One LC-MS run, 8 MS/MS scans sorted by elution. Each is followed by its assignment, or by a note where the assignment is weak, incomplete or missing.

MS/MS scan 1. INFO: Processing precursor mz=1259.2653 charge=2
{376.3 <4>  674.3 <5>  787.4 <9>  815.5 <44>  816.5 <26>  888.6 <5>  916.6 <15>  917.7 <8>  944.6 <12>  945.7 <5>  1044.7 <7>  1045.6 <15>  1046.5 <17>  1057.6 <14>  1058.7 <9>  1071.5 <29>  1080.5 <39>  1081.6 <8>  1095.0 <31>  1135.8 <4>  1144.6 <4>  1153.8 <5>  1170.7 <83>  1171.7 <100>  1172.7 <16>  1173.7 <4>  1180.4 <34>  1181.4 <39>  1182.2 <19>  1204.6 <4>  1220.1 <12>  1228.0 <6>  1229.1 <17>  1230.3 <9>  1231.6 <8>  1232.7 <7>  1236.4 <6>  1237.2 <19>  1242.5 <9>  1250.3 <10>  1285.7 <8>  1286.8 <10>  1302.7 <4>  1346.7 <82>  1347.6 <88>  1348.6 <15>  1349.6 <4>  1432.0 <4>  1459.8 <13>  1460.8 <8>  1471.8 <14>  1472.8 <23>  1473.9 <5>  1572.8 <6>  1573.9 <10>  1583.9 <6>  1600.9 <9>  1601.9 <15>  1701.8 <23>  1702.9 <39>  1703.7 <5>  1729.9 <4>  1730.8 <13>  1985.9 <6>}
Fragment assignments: 376.3 [y1], 815.5 [y5], 944.6 [y6], 1057.6 [y7], 1170.7 [y8], 1285.7 [y9], 1471.8 [y10], 1600.9 [y11], 1729.9 [y12], 1095.0 [y14++], 787.4 [b3], 916.6 [b4], 1045.6 [b5], 1231.6 [b6], 1346.7 [b7], 1459.8 [b8], 1572.8 [b9], 1701.8 [b10], 1071.5 [b14++], 1153.8 [y8-NH3], 1583.9 [y11-NH3], 888.6 [a4], 816.5 [y5 13C], 917.7 [b4 13C], 945.7 [y6 13C], 1058.7 [y7 13C], 1232.7 [b6 13C], 1460.8 [b8 13C]
Leading candidate: [TMT6plex]-VTK[TMT6plex]EEWDIIEGLIRK[TMT6plex] via the M+1 peak [0.99]
Mods: a TMT 6/10/11-plex tag on the N-terminus, a TMT 6/10/11-plex tag on K3 and a TMT 6/10/11-plex tag on K15; Cleavages seen: 10 of 14; Observed mass: 2516.516 Da (M+1 peak)

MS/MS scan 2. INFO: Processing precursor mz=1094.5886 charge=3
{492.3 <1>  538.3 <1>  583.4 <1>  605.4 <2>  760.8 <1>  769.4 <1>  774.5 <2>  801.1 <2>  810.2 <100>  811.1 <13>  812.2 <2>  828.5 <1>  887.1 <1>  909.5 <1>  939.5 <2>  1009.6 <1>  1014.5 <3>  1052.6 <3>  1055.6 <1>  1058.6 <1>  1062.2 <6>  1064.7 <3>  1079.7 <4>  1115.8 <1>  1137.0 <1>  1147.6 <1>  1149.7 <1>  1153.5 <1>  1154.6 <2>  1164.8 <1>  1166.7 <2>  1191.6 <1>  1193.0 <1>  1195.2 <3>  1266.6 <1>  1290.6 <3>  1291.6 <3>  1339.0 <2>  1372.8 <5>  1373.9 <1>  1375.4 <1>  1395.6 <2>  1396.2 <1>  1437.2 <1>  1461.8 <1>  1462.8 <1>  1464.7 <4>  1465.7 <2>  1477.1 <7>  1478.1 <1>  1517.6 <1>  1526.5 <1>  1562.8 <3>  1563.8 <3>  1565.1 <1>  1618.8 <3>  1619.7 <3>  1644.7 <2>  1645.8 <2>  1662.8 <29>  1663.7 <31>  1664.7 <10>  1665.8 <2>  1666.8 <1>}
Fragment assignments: 1052.6 [y9], 1464.7 [y13], 1662.8 [y15], 1339.0 [y24++], 1477.1 [y26++], 605.4 [b3], 810.2 [b12++], 1372.8 [b23++], 1645.8 [y15-NH3], 1465.7 [y13 13C], 1663.7 [y15 13C]
Leading candidate: [TMT6plex]-VYIYLQ[Deamidated]RPAGIDPTPTLTLTGQDEFSR [0.65]; alternatively [TMT6plex]-VYIYLQR[Deamidated]PAGIDPTPTLTLTGQDEFSR [0.10]
Observed mass: 3280.744 Da

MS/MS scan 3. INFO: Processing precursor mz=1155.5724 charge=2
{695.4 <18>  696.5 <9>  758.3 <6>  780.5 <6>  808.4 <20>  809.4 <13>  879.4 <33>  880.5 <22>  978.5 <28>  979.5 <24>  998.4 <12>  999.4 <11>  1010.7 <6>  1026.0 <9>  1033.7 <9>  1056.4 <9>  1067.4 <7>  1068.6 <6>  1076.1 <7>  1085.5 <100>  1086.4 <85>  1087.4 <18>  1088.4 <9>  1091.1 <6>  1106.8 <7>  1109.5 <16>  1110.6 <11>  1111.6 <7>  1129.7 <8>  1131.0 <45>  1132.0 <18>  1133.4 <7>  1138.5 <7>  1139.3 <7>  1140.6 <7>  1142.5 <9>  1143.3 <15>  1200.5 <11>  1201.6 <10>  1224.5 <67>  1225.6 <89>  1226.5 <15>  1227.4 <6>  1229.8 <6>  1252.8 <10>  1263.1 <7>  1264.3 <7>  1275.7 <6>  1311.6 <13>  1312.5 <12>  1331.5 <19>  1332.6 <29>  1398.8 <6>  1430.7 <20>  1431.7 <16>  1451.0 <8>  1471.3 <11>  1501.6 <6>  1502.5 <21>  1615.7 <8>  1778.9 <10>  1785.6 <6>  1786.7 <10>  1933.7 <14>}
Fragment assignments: 998.4 [y7], 1085.5 [y8], 1200.5 [y9], 1331.5 [y10], 1430.7 [y11], 1501.6 [y12], 695.4 [b4], 808.4 [b5], 879.4 [b6], 978.5 [b7], 1109.5 [b8], 1224.5 [b9], 1311.6 [b10], 1067.4 [y8-H2O], 780.5 [a5], 696.5 [b4 13C], 809.4 [b5 13C], 880.5 [b6 13C], 1086.4 [y8 13C], 1110.6 [b8 13C], 1201.6 [y9 13C], 1312.5 [b10 13C], 1431.7 [y11 13C]
Leading candidate: [TMT6plex]-FFGNLAVMDSPQQIC[Nethylmaleimide]ER via the M+1 peak [0.75]; alternatively [TMT6plex]-FFGNLAVMDSPQQ[Deamidated]IC[Nethylmaleimide]ER [0.10]; alternatively [TMT6plex]-FFGNLAVMDSPQ[Deamidated]QIC[Nethylmaleimide]ER [0.10]
Observed mass: 2309.130 Da (M+1 peak)

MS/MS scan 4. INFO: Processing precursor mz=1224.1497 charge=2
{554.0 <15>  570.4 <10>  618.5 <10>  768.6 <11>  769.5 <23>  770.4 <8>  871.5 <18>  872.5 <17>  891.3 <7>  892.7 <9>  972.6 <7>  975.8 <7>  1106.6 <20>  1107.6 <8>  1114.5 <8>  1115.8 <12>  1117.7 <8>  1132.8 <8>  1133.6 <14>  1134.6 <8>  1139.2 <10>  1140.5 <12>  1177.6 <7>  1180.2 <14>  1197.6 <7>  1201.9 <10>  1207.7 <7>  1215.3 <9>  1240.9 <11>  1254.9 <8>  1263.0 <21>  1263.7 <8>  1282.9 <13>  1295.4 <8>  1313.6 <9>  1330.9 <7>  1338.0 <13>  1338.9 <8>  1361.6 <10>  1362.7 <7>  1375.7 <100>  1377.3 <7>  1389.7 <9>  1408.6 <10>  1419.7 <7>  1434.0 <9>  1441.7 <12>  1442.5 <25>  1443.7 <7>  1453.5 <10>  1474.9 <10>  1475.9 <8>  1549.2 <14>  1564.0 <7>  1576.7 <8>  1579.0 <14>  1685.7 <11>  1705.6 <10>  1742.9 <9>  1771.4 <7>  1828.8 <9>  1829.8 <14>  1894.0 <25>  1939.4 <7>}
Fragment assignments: 871.5 [y8], 972.6 [y9], 1313.6 [y12], 1442.5 [y13], 1828.8 [y17], 892.7 [b6], 1576.7 [b12], 1197.6 [y11-NH3], 1117.7 [b8-NH3], 1106.6 [a8], 1215.3 [prec-H2O++], 1443.7 [y13 13C]
Leading candidate: [TMT6plex]-Q[Deamidated]FLSGELEVELTPQGTLAER [0.25]
Observed mass: 2446.285 Da

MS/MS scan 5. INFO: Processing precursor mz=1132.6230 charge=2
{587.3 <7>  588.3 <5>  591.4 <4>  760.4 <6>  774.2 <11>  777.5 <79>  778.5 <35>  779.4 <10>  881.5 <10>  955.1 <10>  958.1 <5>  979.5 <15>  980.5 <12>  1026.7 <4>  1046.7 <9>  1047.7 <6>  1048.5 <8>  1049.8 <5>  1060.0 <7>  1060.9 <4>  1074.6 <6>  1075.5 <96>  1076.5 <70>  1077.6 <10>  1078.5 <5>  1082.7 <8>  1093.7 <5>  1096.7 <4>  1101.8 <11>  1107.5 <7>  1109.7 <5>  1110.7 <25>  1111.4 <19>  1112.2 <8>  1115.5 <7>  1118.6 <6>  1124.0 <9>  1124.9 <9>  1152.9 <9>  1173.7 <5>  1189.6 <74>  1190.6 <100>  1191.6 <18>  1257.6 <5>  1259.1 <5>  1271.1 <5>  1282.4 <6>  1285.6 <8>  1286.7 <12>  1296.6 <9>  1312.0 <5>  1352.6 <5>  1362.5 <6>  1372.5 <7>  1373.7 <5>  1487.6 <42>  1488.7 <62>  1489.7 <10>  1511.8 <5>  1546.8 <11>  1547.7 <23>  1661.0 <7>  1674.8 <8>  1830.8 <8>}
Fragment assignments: 591.4 [y5], 777.5 [y7], 979.5 [y9], 1189.6 [y11], 1546.8 [y12], 774.2 [y12++], 881.5 [y14++], 1075.5 [b6], 1285.6 [b8], 1487.6 [b10], 760.4 [y7-NH3], 1074.6 [y10-H2O], 587.3 [b4-H2O], 1257.6 [a8], 778.5 [y7 13C], 980.5 [y9 13C], 1076.5 [b6 13C]
Leading candidate: C[Nethylmaleimide]QFTLK[TMT6plex]PISDSVGVFLR [0.80]
Observed mass: 2263.231 Da

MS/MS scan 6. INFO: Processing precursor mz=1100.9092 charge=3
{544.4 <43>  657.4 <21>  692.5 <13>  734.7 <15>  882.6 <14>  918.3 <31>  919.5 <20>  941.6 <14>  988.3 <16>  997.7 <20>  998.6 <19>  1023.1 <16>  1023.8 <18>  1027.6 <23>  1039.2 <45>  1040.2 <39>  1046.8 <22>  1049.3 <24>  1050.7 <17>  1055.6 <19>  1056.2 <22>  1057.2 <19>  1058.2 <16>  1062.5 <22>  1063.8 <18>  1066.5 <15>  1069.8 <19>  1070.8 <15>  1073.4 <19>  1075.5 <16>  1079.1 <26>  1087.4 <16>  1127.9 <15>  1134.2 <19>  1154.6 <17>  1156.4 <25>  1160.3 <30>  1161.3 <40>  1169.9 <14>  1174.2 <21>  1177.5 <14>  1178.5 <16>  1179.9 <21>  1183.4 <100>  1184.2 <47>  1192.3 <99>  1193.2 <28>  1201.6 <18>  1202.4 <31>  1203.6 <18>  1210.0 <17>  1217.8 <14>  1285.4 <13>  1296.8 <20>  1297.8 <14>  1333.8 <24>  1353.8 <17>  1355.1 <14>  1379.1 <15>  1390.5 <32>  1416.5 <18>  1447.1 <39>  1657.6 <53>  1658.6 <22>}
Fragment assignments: 918.3 [y9], 544.4 [b8++], 734.7 [b12++], 941.6 [b16++], 1055.6 [b18++], 1192.3 [b21++], 1333.8 [b24++], 1390.5 [b25++], 1447.1 [b26++], 1023.1 [b28+++], 1183.4 [b21-H2O++], 919.5 [y9 13C]
Leading candidate: [TMT6plex]-GHHVAQLDPLGILDADLDSSVPADIISSTD [0.75]
Observed mass: 3299.706 Da

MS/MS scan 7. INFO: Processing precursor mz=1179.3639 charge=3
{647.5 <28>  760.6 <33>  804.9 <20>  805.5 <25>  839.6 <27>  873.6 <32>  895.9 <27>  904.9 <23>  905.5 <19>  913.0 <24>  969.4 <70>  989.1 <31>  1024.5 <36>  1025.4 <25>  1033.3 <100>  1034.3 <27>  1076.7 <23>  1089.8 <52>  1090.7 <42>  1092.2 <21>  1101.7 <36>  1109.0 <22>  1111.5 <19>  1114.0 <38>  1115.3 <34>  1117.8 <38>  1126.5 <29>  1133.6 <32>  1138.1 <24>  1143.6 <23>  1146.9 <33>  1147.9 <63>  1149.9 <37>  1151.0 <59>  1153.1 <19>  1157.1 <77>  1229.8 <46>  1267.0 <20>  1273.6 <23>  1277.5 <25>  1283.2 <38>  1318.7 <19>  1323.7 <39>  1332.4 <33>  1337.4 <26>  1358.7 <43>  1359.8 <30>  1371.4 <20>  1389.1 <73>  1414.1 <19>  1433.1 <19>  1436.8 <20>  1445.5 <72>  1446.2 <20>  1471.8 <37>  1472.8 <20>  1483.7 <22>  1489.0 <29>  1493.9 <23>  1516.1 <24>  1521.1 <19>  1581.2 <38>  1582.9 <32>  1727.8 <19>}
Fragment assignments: 647.5 [y4], 760.6 [y5], 873.6 [y6], 1146.9 [y9], 1358.7 [y11], 1471.8 [y12], 1115.3 [y19++], 1109.0 [b6], 1493.9 [b10], 805.5 [b11++], 904.9 [b13++], 969.4 [b14++], 1033.3 [b15++], 1089.8 [b16++], 1138.1 [b17++], 1332.4 [b21++], 1389.1 [b22++], 1445.5 [b23++], 1489.0 [b24++], 1581.2 [b26++], 1359.8 [y11 13C], 1472.8 [y12 13C]
Leading candidate: [TMT6plex]-K[TMT6plex]VPILVAQEGDSLQQLN[Ammonia-loss]DSSVIISALK[TMT6plex] [0.70]
Observed mass: 3535.070 Da

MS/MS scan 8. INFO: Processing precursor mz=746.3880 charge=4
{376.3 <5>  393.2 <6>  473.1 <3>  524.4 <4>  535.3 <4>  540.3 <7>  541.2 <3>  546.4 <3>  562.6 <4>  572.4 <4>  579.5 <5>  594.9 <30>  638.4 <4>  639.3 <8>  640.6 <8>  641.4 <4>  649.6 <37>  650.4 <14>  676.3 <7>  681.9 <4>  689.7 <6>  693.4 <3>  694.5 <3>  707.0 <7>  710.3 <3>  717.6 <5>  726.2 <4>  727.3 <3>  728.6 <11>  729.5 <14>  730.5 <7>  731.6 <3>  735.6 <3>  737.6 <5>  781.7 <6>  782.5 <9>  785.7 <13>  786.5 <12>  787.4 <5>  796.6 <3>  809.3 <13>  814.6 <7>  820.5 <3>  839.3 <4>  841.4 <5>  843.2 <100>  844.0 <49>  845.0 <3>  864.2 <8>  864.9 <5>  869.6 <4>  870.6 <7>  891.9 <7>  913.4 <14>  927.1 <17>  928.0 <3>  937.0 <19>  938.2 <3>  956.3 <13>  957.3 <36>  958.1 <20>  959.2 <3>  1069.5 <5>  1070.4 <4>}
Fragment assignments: 393.2 [y3], 540.3 [y4], 639.3 [y5], 841.4 [y7], 956.3 [y8], 1069.5 [y9], 649.6 [y11++], 707.0 [y12++], 913.4 [y15++], 782.5 [y20+++], 638.4 [b4], 737.6 [b5], 785.7 [b12++], 843.2 [b13++], 957.3 [b15++], 1070.4 [y9 13C]
Leading candidate: [TMT6plex]-TLPPVHLVAC[Nethylmaleimide]ALDPMLDDSVM[Oxidation]FAR via the M+1 peak [0.99]
Mods: a TMT 6/10/11-plex tag on the N-terminus, N-ethylmaleimide on C10 and oxidation on M21; Cleavages seen: 11 of 23; Observed mass: 2981.523 Da (M+1 peak)

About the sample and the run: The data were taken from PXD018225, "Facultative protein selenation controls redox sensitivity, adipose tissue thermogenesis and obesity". Derived from Mus musculus. The study developed a mass spectrometric method to detect selenium incorporated into proteins in place of sulfur, focusing on thermogenic adipose tissue in mice. It examined facultative selenocysteine incorporation at cysteine sites such as UCP1 C253 and the effect of dietary selenium supplementation. Digest: trypsin. Which instrument and fragmentation? LTQ Orbitrap Velos and CID. Expect fragment mass errors of up to 0.5 m/z.